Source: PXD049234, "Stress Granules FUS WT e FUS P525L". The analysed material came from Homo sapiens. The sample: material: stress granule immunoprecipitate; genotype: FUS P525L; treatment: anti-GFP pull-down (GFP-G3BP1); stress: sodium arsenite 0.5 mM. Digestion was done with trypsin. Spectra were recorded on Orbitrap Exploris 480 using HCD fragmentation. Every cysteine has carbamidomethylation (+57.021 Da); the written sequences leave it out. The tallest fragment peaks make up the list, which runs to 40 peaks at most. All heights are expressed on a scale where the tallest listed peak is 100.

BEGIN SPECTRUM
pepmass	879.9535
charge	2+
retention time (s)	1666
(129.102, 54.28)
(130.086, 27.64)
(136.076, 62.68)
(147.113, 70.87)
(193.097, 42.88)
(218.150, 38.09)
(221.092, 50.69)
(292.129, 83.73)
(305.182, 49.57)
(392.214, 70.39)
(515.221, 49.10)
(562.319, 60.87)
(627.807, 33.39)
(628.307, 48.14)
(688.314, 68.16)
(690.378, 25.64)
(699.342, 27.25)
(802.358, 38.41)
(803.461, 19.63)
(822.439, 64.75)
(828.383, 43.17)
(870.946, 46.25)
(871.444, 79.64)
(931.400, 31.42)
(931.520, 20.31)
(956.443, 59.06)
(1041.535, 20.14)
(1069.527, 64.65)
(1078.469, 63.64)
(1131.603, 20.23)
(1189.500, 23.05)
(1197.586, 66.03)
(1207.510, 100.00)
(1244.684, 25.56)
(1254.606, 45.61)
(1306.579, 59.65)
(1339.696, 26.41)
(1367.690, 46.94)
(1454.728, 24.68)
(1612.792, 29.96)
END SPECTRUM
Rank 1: DRQDLAEQLQGLSSAK (confidence 0.99)
Calculated monoisotopic mass: 1757.8908 Da
Bond coverage: 13 of 15
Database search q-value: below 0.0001
Protein match: Centrosome-associated protein CEP250 (CEP250, Q9BV73)
Neutral mass: 1757.892 Da
Residues whose order the peaks leave open: R2-D4
Fragment assignments:
129.10 y1-H2O
130.09 y1-NH3
147.11 y1
218.15 y2
305.18 y3
392.21 y4
515.22 b4
562.32 y6
627.81 b11++
628.31 b5
690.38 y7
699.34 b6
803.46 y8
822.44 y15++
828.38 b7
870.95 precursor-H2O++
871.44 precursor-NH3++
931.52 y9
956.44 b8
1041.54 a9
1069.53 b9
1131.60 y11
1197.59 b10
1244.68 y12
1254.61 b11
1339.70 a12
1367.69 b12
1454.73 b13
1612.79 b15